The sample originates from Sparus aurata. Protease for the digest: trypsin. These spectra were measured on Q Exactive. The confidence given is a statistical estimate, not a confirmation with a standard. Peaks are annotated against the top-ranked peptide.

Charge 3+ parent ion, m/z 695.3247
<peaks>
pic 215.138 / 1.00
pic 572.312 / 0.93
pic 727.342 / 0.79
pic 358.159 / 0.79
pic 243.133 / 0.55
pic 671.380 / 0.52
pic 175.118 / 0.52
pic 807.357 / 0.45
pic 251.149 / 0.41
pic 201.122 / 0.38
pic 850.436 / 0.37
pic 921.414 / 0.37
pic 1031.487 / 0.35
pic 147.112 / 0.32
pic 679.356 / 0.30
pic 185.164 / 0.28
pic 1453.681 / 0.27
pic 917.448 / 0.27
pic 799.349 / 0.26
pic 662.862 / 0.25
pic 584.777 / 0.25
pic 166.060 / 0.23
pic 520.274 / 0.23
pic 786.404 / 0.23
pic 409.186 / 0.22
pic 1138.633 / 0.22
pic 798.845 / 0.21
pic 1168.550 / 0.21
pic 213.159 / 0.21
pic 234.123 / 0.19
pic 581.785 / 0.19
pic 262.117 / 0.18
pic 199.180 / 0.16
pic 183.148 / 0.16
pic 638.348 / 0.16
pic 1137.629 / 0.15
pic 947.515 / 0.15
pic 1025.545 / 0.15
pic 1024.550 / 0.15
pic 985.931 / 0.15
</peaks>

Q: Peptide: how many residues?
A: 18 residues in total.

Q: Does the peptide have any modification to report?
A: Modified: yes (carbamidomethylation on C5).

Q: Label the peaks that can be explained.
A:
215.138,a2
572.312,y5
727.342,y13++
358.159,b3
243.133,b2
671.380,y6
175.118,y1
807.357,y14++
921.414,y16++
1031.487,y9
1453.681,y13
917.448,y8
799.349,y14-NH3++ 13C
584.777,y10++
786.404,y7
798.845,y14-NH3++
1168.550,y10
985.931,y17++

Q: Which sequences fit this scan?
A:
- LEDIC[Carbamidomethyl]PSTHNMDVPNVSR	very high

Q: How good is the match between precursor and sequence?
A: By calculation the m/z is 695.3227, which means an error of +2.9 ppm.

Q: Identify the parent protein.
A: Eukaryotic translation initiation factor 5A (eif5a2, A0A671YVD4), residues 70 to 87.

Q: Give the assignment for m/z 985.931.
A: The ion y17++ accounts for m/z 985.931: the last 17 residues (EDICPSTHNMDVPNVSR), charge 2+.

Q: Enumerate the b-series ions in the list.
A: b2 and b3.